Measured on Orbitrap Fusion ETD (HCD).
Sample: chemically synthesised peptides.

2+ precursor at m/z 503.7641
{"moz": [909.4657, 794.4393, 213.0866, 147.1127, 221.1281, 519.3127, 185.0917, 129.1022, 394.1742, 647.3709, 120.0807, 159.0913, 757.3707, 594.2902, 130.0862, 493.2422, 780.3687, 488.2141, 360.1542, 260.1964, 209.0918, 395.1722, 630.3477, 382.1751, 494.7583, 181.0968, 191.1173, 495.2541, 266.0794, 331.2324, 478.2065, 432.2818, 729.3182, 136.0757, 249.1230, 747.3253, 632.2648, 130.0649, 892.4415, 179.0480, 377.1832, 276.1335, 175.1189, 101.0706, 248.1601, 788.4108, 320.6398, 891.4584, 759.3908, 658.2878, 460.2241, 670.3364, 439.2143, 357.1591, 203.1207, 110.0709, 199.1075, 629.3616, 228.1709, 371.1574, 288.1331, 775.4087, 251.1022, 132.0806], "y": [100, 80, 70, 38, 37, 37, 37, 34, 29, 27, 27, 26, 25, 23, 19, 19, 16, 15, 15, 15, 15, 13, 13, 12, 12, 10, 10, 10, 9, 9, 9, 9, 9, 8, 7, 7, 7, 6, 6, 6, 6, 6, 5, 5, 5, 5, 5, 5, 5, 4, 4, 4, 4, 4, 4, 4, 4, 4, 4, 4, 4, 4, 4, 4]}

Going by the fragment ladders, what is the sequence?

Since the precursor at m/z 503.7641 has charge 2+, its neutral mass is 1005.514 Da.

We read the y series from the C-terminus, starting from water plus a proton (19.018):
y1 147.1127: +128.0949 = K
y2 260.1964: +113.0837 = L/I
y3 331.2324: +71.0360 = A
y4 432.2818: +101.0494 = T
y5 519.3127: +87.0309 = S
y6 647.3709: +128.0582 = Q
y7 794.4393: +147.0684 = F
y8 909.4657: +115.0264 = D
From the last y ion up to MH+: 97.06 = P

Reading the b ions from the N-terminus, with a proton (1.007) as the start:
b2 213.0866: +212.0793 = maybe D + P; order not shown
b3 360.1542: +147.0676 = F
b4 488.2141: +128.0599 = Q
b ion 747.3253: +259.1112 = maybe C(+57.02) + V, or M + Q; order not shown
From the final b ion to the full peptide (MH+, water subtracted): 241.19 = maybe K + L/I; order not shown

Calculated mass 1005.513 Da; matched peptide PDFQSTALK. The ladders do not distinguish L from I.

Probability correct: 99%
Fragment ions:
- y8+, 909.4657
- y7+, 794.4393
- b2+, 213.0866
- y1+, 147.1127
- y5+, 519.3127
- a2+, 185.0917
- y1-H2O+, 129.1022
- y6+, 647.3709
- imm F, 120.0807
- y1-NH3+, 130.0862
- b4+, 488.2141
- b3+, 360.1542
- y2+, 260.1964
- y6-NH3+, 630.3477
- precursor-H2O++, 494.7583
- precursor-NH3++, 495.2541
- y3+, 331.2324
- y4+, 432.2818
- b7-H2O+, 729.3182
- b7+, 747.3253
- y8-NH3+, 892.4415
- int(FQ), 276.1335
- imm Q, 101.0706
- y8-H2O+, 891.4584
- b6-H2O+, 658.2878
- a4+, 460.2241
- y6-H2O+, 629.3616